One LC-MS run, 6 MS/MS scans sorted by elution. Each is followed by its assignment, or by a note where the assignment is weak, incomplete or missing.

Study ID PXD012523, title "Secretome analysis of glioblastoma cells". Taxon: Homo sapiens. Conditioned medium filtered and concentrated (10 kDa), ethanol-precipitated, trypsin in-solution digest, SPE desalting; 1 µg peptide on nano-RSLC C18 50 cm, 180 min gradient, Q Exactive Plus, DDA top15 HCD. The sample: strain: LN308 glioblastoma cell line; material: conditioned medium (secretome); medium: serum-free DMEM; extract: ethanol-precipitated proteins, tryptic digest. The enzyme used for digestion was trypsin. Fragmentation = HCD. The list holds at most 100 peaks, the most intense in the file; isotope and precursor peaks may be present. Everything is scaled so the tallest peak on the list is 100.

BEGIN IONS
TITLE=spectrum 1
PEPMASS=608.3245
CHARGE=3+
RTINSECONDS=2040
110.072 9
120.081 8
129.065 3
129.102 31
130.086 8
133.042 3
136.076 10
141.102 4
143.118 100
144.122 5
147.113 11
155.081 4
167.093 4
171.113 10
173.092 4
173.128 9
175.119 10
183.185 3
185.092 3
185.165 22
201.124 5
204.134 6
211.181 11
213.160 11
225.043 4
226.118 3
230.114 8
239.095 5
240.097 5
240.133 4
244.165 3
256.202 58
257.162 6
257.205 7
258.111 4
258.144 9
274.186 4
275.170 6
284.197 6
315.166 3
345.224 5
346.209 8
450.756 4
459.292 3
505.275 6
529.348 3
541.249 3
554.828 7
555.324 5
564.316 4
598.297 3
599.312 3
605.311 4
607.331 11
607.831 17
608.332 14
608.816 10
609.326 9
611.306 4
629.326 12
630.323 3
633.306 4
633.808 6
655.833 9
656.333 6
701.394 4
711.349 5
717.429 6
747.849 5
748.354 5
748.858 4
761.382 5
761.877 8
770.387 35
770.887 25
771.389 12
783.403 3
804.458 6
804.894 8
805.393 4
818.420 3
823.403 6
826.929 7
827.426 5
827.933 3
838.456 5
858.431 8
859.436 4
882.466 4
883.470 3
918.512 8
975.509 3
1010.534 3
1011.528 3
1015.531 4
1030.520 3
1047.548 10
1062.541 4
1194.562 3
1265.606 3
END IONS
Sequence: (cam)-LITQTFSHHNQLAQK (85%); else other (15%)
Fragment assignments:
m/z 143.118: a1
m/z 256.202: a2
m/z 770.387: y13++
m/z 129.102: y1-H2O
m/z 770.887: y13++ iso1
m/z 771.389: y13++ iso2
m/z 147.113: y1
m/z 171.113: b1
m/z 258.144: y2-NH3
m/z 110.072: imm H
m/z 655.833: y11++
m/z 130.086: y1-NH3
m/z 120.081: imm F
m/z 230.114: int(TQ)
m/z 346.209: y3
m/z 761.877: y13-NH3++
m/z 826.929: y14++
m/z 257.205: a2 iso1
m/z 275.170: y2
m/z 284.197: b2
m/z 257.162: y2-H2O
m/z 656.333: y11++ iso1
m/z 144.122: a1 iso1
m/z 761.382: y13-H2O++
m/z 827.426: y14++ iso1
m/z 838.456: y7
m/z 711.349: y12-NH3++
m/z 605.311: y10++
m/z 701.394: y6
m/z 1062.541: y9
m/z 827.933: y14++ iso2
m/z 975.509: y8
m/z 459.292: y4
m/z 818.420: y14-NH3++

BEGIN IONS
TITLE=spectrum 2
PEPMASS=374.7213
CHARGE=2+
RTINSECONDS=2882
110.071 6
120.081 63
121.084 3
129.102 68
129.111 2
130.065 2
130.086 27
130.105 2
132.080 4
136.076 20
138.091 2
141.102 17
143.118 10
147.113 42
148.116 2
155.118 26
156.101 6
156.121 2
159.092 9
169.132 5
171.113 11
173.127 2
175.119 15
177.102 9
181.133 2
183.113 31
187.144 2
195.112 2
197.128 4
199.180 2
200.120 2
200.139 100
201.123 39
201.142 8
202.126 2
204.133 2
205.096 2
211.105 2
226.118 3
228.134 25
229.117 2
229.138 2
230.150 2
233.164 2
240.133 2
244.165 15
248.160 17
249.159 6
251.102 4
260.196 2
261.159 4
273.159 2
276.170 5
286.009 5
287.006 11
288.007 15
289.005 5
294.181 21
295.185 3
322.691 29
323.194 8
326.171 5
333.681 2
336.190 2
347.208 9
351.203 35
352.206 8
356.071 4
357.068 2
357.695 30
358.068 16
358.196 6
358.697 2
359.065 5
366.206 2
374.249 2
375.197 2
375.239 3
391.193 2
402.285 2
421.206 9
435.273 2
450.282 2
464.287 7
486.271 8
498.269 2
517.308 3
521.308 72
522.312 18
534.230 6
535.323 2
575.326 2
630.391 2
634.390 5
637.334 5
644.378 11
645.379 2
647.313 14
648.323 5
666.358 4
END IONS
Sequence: (+26)-GLPGPPGK (55%); else other (45%)
Fragment assignments:
m/z 129.102: y1-H2O
m/z 147.113: y1
m/z 351.203: b4
m/z 130.086: y1-NH3
m/z 228.134: y5++
m/z 294.181: b3
m/z 352.206: b4 iso1
m/z 169.132: a2
m/z 276.170: b3-H2O
m/z 197.128: b2
m/z 295.185: b3 iso1
m/z 148.116: y1 iso1
m/z 366.206: prec-NH3++
m/z 204.133: y2

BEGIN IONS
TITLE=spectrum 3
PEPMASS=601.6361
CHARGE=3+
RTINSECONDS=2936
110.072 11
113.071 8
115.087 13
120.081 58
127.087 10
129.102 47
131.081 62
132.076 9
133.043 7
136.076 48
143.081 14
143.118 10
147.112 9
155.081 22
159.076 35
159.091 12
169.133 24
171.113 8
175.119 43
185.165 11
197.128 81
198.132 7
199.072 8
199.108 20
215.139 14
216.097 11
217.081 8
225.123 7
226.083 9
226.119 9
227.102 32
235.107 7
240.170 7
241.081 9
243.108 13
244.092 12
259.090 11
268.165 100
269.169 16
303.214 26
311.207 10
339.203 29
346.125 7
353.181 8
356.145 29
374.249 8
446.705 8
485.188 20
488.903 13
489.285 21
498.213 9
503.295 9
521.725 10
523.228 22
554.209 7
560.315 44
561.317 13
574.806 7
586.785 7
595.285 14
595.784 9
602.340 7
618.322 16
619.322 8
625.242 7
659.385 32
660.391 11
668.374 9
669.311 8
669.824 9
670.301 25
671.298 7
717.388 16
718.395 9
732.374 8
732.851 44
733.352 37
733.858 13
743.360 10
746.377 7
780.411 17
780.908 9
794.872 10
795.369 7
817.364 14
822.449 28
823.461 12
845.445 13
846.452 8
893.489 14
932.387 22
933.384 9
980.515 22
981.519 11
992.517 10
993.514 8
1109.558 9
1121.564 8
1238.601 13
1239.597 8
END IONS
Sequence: (+26)-LGAAPEEESAYVAGEKR (85%); else other (15%)
Fragment assignments:
m/z 268.165: b3
m/z 197.128: b2
m/z 136.076: imm Y
m/z 560.315: y5
m/z 732.851: y13++
m/z 175.119: y1
m/z 733.352: y13++ iso1
m/z 659.385: y6
m/z 356.145: int(PEE)
m/z 339.203: b4
m/z 822.449: y7
m/z 303.214: y2
m/z 169.133: a2
m/z 980.515: y9
m/z 485.188: int(PEEE)
m/z 269.169: b3 iso1
m/z 893.489: y8
m/z 733.858: y13++ iso2
m/z 1238.601: y11
m/z 561.317: y5 iso1
m/z 660.391: y6 iso1
m/z 981.519: y9 iso1
m/z 311.207: a4
m/z 1109.558: y10
m/z 1239.597: y11 iso1
m/z 346.125: int(EES)
m/z 240.170: a3
m/z 198.132: b2 iso1

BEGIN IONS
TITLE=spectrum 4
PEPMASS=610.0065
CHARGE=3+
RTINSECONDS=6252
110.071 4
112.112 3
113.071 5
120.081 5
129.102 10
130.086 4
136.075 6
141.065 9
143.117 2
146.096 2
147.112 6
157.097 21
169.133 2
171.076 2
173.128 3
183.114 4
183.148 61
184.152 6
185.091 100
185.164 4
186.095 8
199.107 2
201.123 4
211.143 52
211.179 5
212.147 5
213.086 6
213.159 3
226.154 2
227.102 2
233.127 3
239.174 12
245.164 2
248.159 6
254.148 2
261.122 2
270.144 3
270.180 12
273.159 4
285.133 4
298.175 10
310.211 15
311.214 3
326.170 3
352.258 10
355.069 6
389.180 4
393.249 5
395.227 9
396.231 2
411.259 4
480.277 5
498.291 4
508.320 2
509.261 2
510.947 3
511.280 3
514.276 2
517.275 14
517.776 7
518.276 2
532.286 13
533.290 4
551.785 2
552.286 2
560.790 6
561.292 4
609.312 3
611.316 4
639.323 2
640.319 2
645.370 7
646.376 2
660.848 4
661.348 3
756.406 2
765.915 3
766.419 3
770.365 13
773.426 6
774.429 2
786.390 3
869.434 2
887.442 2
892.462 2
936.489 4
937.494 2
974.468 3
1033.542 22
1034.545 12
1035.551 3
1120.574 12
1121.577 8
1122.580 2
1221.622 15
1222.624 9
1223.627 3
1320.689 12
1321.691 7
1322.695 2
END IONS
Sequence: (+26)-TGIPIVTSPYQIHFTK (80%); else other (20%)
Fragment assignments:
m/z 185.091: b2
m/z 183.148: int(IP-CO)
m/z 211.143: int(IP)
m/z 1033.542: y8
m/z 157.097: a2
m/z 1221.622: y10
m/z 310.211: int(PIV)
m/z 517.275: y8++
m/z 532.286: y4
m/z 270.180: a3
m/z 1120.574: y9
m/z 1320.689: y11
m/z 1034.545: y8 iso1
m/z 298.175: b3
m/z 129.102: y1-H2O
m/z 395.227: b4
m/z 1222.624: y10 iso1
m/z 186.095: b2 iso1
m/z 1121.577: y9 iso1
m/z 1321.691: y11 iso1
m/z 517.776: y8++ iso1
m/z 645.370: y5
m/z 147.112: y1
m/z 560.790: y9++
m/z 248.159: y2
m/z 773.426: y6
m/z 184.152: int(IP-CO) iso1
m/z 136.075: imm Y
m/z 212.147: int(IP) iso1
m/z 120.081: imm F
m/z 185.164: int(IV-CO)
m/z 936.489: y7
m/z 561.292: y9++ iso1
m/z 660.848: y11++
m/z 498.291: int(PIVTS)
m/z 285.133: int(HF)
m/z 533.290: y4 iso1
m/z 183.114: int(VT-H2O)
m/z 411.259: int(PIVT)
m/z 389.180: int(PYQ)
m/z 201.123: int(VT)
m/z 110.071: imm H
m/z 130.086: y1-NH3
m/z 213.159: int(IV)
m/z 510.947: y13+++
m/z 786.390: int(PYQIHF)
m/z 1223.627: y10 iso2
m/z 233.127: int(PY-CO)
m/z 511.280: y13+++ iso1
m/z 1035.551: y8 iso2
m/z 173.128: int(VT-CO)
m/z 661.348: y11++ iso1
m/z 766.419: y13++ iso1
m/z 311.214: int(PIV) iso1
m/z 765.915: y13++
m/z 1122.580: y9 iso2
m/z 518.276: y8++ iso2
m/z 1322.695: y11 iso2
m/z 646.376: y5 iso1
m/z 639.323: int(PYQIH)
m/z 774.429: y6 iso1
m/z 261.122: int(PY)
m/z 756.406: y6-NH3
m/z 514.276: y4-H2O
m/z 396.231: b4 iso1
m/z 937.494: y7 iso1
m/z 551.785: y9-H2O++
m/z 552.286: y9-H2O++ iso1

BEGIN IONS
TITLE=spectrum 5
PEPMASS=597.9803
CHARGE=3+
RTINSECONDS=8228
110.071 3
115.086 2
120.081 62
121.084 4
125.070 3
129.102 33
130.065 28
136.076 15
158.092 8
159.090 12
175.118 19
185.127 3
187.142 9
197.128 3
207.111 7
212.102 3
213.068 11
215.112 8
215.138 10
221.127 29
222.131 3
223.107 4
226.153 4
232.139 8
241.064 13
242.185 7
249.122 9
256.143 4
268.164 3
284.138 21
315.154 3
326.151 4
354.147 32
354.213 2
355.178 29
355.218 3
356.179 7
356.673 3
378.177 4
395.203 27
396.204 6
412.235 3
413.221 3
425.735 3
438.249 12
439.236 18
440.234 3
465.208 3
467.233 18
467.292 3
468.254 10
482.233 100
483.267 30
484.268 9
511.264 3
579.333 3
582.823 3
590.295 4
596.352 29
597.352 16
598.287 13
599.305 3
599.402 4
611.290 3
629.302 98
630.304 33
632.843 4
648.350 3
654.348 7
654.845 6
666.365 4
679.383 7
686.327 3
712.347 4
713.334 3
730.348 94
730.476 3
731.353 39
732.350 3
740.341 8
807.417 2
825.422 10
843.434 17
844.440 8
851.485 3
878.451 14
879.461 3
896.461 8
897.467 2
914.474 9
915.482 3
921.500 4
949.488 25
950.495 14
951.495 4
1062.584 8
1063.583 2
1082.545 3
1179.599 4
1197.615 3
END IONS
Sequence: C(pyrocam)PLLKPWALTFSYGR (75%); else other (25%)
Fragment assignments:
m/z 482.233: y4
m/z 629.302: y5
m/z 730.348: y6
m/z 120.081: imm F
m/z 731.353: y6 iso1
m/z 630.304: y5 iso1
m/z 354.147: b3
m/z 483.267: int(KPWA)
m/z 221.127: int(TF-CO)
m/z 355.178: int(PWA)
m/z 395.203: y3
m/z 949.488: b8
m/z 284.138: int(PW)
m/z 175.118: y1
m/z 439.236: a4
m/z 467.233: b4
m/z 843.434: y7
m/z 136.076: imm Y
m/z 950.495: b8 iso1
m/z 878.451: b7
m/z 241.064: b2
m/z 159.090: imm W
m/z 213.068: a2
m/z 215.138: int(LT)
m/z 825.422: y7-H2O
m/z 914.474: y8
m/z 484.268: int(KPWA) iso1
m/z 187.142: int(LT-CO)
m/z 249.122: int(TF)
m/z 232.139: y2
m/z 215.112: y2-NH3
m/z 844.440: y7 iso1
m/z 896.461: y8-H2O
m/z 158.092: y1-NH3
m/z 1062.584: b9
m/z 356.179: int(PWA) iso1
m/z 242.185: int(LK)
m/z 654.348: y11-H2O++
m/z 396.204: y3 iso1
m/z 654.845: y11-H2O++ iso1
m/z 1179.599: y10-H2O
m/z 226.153: int(KP)
m/z 712.347: y6-H2O
m/z 590.295: y10-H2O++
m/z 256.143: int(PW-CO)
m/z 378.177: y3-NH3
m/z 921.500: a8
m/z 951.495: b8 iso2
m/z 121.084: imm F iso1
m/z 326.151: a3
m/z 413.221: y7-H2O++
m/z 412.235: int(KPW)
m/z 611.290: y5-H2O
m/z 915.482: y8 iso1
m/z 732.350: y6 iso2
m/z 197.128: int(LT-H2O)
m/z 356.673: y6-H2O++
m/z 315.154: y5++
m/z 465.208: y4-NH3
m/z 713.334: y6-NH3
m/z 185.127: int(AL)
m/z 222.131: int(TF-CO) iso1
m/z 879.461: b7 iso1
m/z 1082.545: y9-H2O
m/z 1197.615: y10
m/z 1063.583: b9 iso1
m/z 897.467: y8-H2O iso1

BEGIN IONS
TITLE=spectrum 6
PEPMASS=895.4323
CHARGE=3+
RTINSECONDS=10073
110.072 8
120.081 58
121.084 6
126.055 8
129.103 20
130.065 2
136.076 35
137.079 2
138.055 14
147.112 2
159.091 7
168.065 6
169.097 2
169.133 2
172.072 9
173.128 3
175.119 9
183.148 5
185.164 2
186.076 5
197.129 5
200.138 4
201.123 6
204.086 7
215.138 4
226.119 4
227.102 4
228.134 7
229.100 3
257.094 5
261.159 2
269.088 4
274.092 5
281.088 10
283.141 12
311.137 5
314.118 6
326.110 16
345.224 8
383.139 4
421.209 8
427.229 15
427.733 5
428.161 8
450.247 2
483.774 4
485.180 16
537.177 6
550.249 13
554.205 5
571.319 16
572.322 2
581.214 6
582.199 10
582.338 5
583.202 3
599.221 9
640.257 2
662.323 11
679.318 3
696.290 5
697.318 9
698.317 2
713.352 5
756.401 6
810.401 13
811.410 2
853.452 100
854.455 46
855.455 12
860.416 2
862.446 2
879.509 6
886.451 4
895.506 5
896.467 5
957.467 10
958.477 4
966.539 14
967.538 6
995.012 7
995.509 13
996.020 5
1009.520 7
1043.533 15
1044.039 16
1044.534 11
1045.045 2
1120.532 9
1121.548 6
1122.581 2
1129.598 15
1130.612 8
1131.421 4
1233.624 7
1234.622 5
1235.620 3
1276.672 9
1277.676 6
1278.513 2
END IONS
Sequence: C(pyrocam)LGNGNPPPEEFLFYLPGQPEGIR (75%); else other (25%)
Fragment assignments:
m/z 853.452: y8
m/z 120.081: imm F
m/z 854.455: y8 iso1
m/z 136.076: imm Y
m/z 1044.039: y18++ iso1
m/z 485.180: b5
m/z 571.319: y5
m/z 427.229: y8++
m/z 1043.533: y18++
m/z 1129.598: y10
m/z 966.539: y9
m/z 995.509: y17++ iso1
m/z 550.249: int(PPPEE)
m/z 283.141: int(PGQ)
m/z 855.455: y8 iso2
m/z 1044.534: y18++ iso2
m/z 582.199: b6-NH3
m/z 599.221: b6
m/z 1276.672: y11
m/z 172.072: int(GN)
m/z 175.119: y1
m/z 697.318: int(PPPEEF)
m/z 428.161: b4
m/z 421.209: int(PPPE)
m/z 345.224: y3
m/z 995.012: y17++
m/z 121.084: imm F iso1
m/z 756.401: y7
m/z 581.214: b6-H2O
m/z 314.118: b3
m/z 967.538: y9 iso1
m/z 1277.676: y11 iso1
m/z 427.733: y8++ iso1
m/z 257.094: b2
m/z 311.137: int(FY)
m/z 713.352: int(PPEEFL)
m/z 483.774: y9++
m/z 226.119: int(QP)
m/z 227.102: int(PE)
m/z 229.100: a2
m/z 583.202: b6-NH3 iso1
m/z 698.317: int(PPPEEF) iso1
m/z 261.159: int(FL)
m/z 1278.513: b12-NH3
m/z 137.079: imm Y iso1
m/z 572.322: y5 iso1